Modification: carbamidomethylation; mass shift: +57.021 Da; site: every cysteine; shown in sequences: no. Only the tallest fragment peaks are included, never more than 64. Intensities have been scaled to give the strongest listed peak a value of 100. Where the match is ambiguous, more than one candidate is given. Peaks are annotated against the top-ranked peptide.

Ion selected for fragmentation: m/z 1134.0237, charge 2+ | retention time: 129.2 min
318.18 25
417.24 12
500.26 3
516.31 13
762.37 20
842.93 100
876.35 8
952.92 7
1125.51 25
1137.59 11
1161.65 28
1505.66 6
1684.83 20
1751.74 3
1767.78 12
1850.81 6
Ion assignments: 318.18 y_3+; 417.24 y_4+; 500.26 b_4+; 516.31 y_5+; 762.37 y_7+; 952.92 y_17++; 1125.51 parent-NH3++; 1505.66 b_13+; 1751.74 b_15+; 1767.78 y_16+; 1850.81 b_16+
Ranked matches:
  AKYHGYDNEQEAVMDVVNGK - 90%
PTMs: none
Molecular formula: C97H147N27O34S
Calculated mass: 2266.0324 Da
Mass error: +0.2 ppm
Matched intensity: 44%
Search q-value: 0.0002
Measured neutral mass: 2266.033 Da
Residues the ladder does not order: A1-Y3, G5-V13, M14-D15, N18-K20

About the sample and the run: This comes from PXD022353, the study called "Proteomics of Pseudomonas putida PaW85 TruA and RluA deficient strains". The analysed material came from Pseudomonas putida KT2440. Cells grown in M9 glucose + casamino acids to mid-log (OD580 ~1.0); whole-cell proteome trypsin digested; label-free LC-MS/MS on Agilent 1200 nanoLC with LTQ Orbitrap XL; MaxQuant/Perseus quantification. Sample details: strain: PaW85 (KT2440 isogenic); material: whole cells; genotype: rluA deletion; medium: M9 glucose + casamino acids; time: mid-log phase. Protease for the digest: trypsin. Tandem mass spectra were obtained on LTQ Orbitrap XL.